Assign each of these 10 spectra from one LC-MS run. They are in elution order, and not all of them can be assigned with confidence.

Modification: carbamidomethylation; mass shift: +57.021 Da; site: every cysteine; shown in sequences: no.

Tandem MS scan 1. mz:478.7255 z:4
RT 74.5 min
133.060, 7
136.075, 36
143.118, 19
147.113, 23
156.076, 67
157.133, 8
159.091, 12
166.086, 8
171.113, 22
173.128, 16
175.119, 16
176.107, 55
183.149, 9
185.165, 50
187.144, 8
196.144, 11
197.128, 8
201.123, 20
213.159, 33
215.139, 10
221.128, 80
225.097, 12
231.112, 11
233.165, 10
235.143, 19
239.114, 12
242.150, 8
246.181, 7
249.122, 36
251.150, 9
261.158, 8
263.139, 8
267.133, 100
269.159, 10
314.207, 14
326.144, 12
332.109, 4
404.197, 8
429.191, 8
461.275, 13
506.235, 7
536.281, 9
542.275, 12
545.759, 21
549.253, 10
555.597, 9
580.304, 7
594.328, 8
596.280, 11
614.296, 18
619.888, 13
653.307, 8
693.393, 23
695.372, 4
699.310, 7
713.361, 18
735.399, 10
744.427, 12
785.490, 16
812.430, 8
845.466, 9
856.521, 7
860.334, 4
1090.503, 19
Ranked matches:
  FTFTSHTPGEHQICLH [0.99]
Bonds covered: 9 of 15 | Protein: Transmembrane emp24 domain-containing protein 9 (TMED9, Q9BVK6) | Organism: Homo sapiens
Fragment ions:
mz,ion
156.076,y1
221.128,a2
231.112,b2-H2O
249.122,b2
251.150,y2-H2O
269.159,y2
326.144,int TSH
404.197,y6(2+)
429.191,y3
506.235,y13(3+)
542.275,y4
545.759,y9(2+)
596.280,y10(2+)
653.307,y5-NH3
699.310,y12-H2O(2+)
1090.503,y9

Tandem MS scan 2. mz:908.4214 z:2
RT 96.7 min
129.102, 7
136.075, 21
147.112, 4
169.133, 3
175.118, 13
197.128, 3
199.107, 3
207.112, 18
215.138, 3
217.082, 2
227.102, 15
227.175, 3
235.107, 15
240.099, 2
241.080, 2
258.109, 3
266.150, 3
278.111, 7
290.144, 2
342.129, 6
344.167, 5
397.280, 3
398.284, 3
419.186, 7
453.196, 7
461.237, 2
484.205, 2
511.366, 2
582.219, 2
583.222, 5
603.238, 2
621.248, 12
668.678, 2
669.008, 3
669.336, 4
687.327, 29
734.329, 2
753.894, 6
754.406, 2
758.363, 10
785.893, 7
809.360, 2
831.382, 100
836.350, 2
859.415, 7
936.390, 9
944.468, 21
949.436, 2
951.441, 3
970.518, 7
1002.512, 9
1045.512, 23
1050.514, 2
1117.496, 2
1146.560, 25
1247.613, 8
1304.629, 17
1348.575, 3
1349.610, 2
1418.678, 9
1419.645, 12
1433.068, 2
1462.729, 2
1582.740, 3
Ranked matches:
  SFYNGTTTLPISDEDR [0.99]
Bonds covered: 13 of 15 | Protein: GMP synthase [glutamine-hydrolyzing] (GMPS, P49915) | Organism: Homo sapiens
Fragment ions:
mz,ion
136.075,Y immonium
175.118,y1
197.128,int TL-H2O
207.112,a2
215.138,int TL
235.107,b2
278.111,int YN
290.144,y2
419.186,y3
603.238,y5-H2O
621.248,y5
734.329,y6
831.382,y7
944.468,y8
1045.512,y9
1146.560,y10
1247.613,y11
1304.629,y12
1418.678,y13

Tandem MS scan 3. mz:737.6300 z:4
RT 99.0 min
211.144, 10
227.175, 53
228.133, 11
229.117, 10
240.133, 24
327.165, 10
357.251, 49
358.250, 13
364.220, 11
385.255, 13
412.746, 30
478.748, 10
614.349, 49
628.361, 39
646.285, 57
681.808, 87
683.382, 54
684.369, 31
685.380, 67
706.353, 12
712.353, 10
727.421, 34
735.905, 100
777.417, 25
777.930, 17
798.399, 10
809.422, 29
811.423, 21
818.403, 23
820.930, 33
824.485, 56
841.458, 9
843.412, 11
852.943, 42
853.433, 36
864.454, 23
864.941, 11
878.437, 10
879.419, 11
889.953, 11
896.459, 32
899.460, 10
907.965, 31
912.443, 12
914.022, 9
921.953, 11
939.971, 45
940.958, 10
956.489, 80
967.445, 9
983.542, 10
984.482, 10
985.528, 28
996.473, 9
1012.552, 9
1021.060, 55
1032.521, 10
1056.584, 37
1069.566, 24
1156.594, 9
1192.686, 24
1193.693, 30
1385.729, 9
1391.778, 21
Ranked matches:
  IIDKLEEDISSSM[Oxidation]TNSTAASRPPVTLR [0.90]
Bonds covered: 11 of 26 | Protein: Poly(rC)-binding protein 2 (PCBP2, Q15366) | Organism: Homo sapiens
Fragment ions:
mz,ion
227.175,b2
478.748,b8(2+)
628.361,y12(2+)
685.380,y13(2+)
735.905,y14(2+)
777.417,y15-CH4SO(2+)
809.422,y15(2+)
841.458,b7
852.943,y16(2+)
864.454,y17-CH4SO(2+)
896.459,y17(2+)
907.965,y18-CH4SO(2+)
939.971,y18(2+)
940.958,b17(2+)
956.489,b8
967.445,b18-H2O(2+)
1069.566,b9
1156.594,b10

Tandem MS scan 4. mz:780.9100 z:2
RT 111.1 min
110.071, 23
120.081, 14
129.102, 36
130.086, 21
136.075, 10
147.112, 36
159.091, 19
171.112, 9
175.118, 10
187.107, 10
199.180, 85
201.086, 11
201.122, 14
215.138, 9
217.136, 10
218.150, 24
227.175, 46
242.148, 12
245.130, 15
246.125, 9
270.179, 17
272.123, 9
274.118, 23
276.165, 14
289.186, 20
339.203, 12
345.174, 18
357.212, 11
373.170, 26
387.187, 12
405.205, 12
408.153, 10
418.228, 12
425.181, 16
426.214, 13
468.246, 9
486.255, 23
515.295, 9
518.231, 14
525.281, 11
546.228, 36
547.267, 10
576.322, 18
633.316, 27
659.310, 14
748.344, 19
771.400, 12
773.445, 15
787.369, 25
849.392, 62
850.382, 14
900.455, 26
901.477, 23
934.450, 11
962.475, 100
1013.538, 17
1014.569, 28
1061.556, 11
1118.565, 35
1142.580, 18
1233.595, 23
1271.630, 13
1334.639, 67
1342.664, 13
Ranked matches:
  IITDGVITDLDETR [0.99]
Bonds covered: 10 of 13 | Protein: Copine-3 (CPNE3, O75131) | Organism: Homo sapiens
Fragment ions:
mz,ion
175.118,y1
199.180,a2
227.175,b2
270.179,int GVI
272.123,int DGV
276.165,y2
373.170,int TDGV
387.187,int ITDG
405.205,y3
633.316,y5
659.310,y12-NH3(2+)
748.344,y6
849.392,y7
962.475,y8
1118.565,y10
1233.595,y11
1334.639,y12

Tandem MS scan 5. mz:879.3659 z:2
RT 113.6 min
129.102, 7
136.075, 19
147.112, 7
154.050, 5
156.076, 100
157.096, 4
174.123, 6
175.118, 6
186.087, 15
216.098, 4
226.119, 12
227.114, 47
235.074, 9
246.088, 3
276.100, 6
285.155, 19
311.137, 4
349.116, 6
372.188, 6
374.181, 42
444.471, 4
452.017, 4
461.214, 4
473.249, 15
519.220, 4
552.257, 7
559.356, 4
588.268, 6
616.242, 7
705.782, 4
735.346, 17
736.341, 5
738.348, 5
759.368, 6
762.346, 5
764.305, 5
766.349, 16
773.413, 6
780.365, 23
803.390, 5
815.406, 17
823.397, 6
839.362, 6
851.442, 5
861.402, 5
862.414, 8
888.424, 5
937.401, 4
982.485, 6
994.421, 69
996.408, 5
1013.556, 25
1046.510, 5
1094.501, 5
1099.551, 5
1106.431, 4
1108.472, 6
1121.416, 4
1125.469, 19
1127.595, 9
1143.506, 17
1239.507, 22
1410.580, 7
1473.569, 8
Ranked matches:
  VGQSM[Oxidation]NMGSDFDVFAH [0.99]
Bonds covered: 13 of 15 | Protein: Protein-glutamine gamma-glutamyltransferase 2 (TGM2, P21980) | Organism: Homo sapiens
Fragment ions:
mz,ion
129.102,a2
156.076,y1
157.096,b2
186.087,int GQ
216.098,int QS
227.114,y2
235.074,int SM[Oxidation]
246.088,int NM
276.100,int MGS
285.155,b3
349.116,int SM[Oxidation]N
372.188,b4
374.181,y3
473.249,y4
519.220,b5
588.268,y5
616.242,b6-NH3
735.346,y6
764.305,b7
937.401,y8
994.421,y9
1125.469,y10
1239.507,y11
1473.569,y13

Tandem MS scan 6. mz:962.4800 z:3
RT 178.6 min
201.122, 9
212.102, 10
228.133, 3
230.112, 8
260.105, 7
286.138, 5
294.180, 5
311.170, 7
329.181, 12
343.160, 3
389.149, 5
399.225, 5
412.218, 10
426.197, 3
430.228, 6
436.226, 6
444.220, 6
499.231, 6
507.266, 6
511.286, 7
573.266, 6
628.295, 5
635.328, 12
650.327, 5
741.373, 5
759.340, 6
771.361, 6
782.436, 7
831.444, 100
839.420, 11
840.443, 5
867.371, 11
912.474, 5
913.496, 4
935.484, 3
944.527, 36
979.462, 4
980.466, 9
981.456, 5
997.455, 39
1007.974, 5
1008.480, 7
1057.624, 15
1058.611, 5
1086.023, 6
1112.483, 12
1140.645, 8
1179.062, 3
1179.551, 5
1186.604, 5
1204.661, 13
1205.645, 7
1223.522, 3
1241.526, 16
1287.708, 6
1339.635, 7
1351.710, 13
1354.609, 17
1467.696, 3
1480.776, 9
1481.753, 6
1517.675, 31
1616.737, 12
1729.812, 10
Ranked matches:
  TVQTVDAGVGEVLVYIEDPEGHTEEAK [0.90]
Bonds covered: 15 of 26 | Protein: Filamin-C (FLNC, Q14315) | Organism: Homo sapiens
Fragment ions:
mz,ion
201.122,b2
228.133,int AGV
286.138,int VDA
311.170,b3-H2O
329.181,b3
343.160,int VDAG
399.225,int GEVL
412.218,b4-H2O
430.228,b4
499.231,y9(2+)
511.286,b5-H2O
759.340,y13(2+)
771.361,y7
979.462,y17(2+)
997.455,y9
1007.974,y18(2+)
1008.480,y18(2+) iso1
1086.023,y20(2+)
1112.483,y10
1179.062,y22(2+)
1223.522,y11-H2O
1241.526,y11
1351.710,b14-NH3
1354.609,y12
1517.675,y13
1616.737,y14
1729.812,y15

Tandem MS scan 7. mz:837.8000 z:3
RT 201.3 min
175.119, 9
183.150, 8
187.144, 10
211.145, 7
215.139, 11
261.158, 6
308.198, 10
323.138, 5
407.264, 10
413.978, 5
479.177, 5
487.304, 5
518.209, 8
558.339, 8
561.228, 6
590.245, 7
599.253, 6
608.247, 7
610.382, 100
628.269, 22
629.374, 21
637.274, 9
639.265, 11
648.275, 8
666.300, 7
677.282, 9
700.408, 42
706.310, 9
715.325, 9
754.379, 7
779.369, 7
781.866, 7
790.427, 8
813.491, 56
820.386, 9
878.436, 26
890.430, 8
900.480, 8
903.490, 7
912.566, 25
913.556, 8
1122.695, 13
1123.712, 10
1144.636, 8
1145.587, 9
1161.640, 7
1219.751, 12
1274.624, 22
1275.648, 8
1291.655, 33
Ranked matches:
  QLELHGIELEEPPLVLAAANVVR at M+1 [0.80]
  Q[Deamidated]LELHGIELEEPPLVLAAANVVR [0.05]
A deamidated peptide is hard to tell from a heavier isotope of the unmodified one.
Protein: Proteasome subunit beta type-9 (PSMB9, P28065) | Organism: Homo sapiens
Fragment ions (best match):
mz,ion
175.119,y1
183.150,int PL-CO
211.145,int PL
308.198,int PPL
407.264,int PPLV
487.304,y4
558.339,y5
610.382,y12(2+)
629.374,y6
700.408,y7
813.491,y8
912.566,y9
1122.695,y11
1145.587,b10-NH3
1219.751,y12
1274.624,b11-NH3
1291.655,b11

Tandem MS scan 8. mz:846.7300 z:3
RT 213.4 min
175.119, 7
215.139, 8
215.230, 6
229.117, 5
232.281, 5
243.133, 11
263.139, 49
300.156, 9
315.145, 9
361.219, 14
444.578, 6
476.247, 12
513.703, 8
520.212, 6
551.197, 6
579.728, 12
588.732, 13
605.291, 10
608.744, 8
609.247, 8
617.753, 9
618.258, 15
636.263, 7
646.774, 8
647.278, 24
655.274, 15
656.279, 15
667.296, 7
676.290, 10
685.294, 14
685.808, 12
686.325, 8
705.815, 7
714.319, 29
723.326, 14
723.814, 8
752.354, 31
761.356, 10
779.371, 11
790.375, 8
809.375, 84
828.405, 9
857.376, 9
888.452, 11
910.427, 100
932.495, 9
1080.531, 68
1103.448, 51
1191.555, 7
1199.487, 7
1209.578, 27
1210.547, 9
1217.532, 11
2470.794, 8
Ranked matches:
  WQALDENMDLLEGITGFEDSVR [0.99]
Bonds covered: 12 of 21 | Protein: Eukaryotic translation initiation factor 3 subunit K (EIF3K, Q9UBQ5) | Organism: Homo sapiens
Fragment ions:
mz,ion
175.119,y1
215.139,int IT
229.117,int LD
243.133,int LE
300.156,int ALD
315.145,b2
361.219,y3
476.247,y4
605.291,y5
752.354,y6
809.375,y7
857.376,b7
910.427,y8
1080.531,y10
1103.448,b9
1191.555,y11-H2O
1209.578,y11

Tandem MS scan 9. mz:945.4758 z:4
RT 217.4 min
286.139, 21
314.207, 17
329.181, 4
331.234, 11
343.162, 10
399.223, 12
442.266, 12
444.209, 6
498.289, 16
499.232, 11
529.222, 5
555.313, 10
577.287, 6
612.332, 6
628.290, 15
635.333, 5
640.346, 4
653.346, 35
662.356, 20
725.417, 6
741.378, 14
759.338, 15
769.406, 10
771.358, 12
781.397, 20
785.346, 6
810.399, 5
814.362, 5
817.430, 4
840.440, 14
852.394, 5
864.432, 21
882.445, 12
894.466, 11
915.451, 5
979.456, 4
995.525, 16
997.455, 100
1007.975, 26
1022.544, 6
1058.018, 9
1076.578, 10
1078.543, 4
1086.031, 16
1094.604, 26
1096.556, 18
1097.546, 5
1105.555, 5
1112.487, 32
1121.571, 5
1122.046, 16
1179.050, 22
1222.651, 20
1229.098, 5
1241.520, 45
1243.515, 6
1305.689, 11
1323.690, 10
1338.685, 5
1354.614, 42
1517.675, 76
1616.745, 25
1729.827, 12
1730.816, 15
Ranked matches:
  TVLQPAHFTVQTVDAGVGEVLVYIEDPEGHTEEAK [0.99]
Bonds covered: 21 of 34 | Protein: Filamin-C (FLNC, Q14315) | Organism: Homo sapiens
Fragment ions:
mz,ion
286.139,int VDA
314.207,b3
329.181,y3-H2O
343.162,int VDAG
399.223,int GEVL
442.266,b4
444.209,int QTVD
499.232,y9(2+)
577.287,y5
653.346,b12-H2O(2+)
662.356,b12(2+)
759.338,y13(2+)
769.406,b14(2+)
771.358,y7
894.466,b8
979.456,y17(2+)
995.525,b9
997.455,y9
1007.975,y18(2+)
1076.578,b10-H2O
1086.031,y20(2+)
1094.604,b10
1112.487,y10
1179.050,y22(2+)
1222.651,b11
1241.520,y11
1305.689,b12-H2O
1323.690,b12
1354.614,y12
1517.675,y13
1616.745,y14
1729.827,y15
1730.816,y15 iso1

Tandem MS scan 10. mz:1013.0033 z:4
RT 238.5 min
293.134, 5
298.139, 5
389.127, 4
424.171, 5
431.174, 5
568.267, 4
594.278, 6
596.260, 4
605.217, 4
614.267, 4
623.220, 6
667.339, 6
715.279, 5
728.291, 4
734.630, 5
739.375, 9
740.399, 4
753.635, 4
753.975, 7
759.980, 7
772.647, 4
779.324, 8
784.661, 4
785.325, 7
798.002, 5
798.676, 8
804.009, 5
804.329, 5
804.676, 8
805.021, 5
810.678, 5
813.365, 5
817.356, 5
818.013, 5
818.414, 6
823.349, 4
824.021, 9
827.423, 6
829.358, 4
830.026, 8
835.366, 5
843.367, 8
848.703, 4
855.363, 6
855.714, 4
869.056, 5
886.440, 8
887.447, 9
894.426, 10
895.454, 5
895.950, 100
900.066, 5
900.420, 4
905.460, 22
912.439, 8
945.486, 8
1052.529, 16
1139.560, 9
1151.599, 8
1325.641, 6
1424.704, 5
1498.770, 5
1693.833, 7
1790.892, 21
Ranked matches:
  GSTPEAAAQVVQWVSFADSDIVPPASTWVFPTLGIMHH [0.90]
Bonds covered: 15 of 37 | Protein: Elongation factor 1-gamma (EEF1G, P26641) | Organism: Homo sapiens
Fragment ions:
mz,ion
293.134,y2
298.139,int PEA
389.127,int ADSD
424.171,y3
431.174,int DSDI
568.267,int PEAAAQ
594.278,y5
596.260,b7-H2O
614.267,b7
813.365,b9
887.447,y8-H2O
894.426,b10-H2O
895.950,y16(2+)
905.460,y8
912.439,b10
945.486,y17(2+)
1052.529,y9
1139.560,b12
1151.599,y10
1325.641,b13
1424.704,b14
1693.833,y15
1790.892,y16

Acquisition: Material from Homo sapiens was analysed. Sample details: material: cultured cells; medium: RPMI 1640 with 10% fetal calf serum. Fragmentation was carried out by HCD.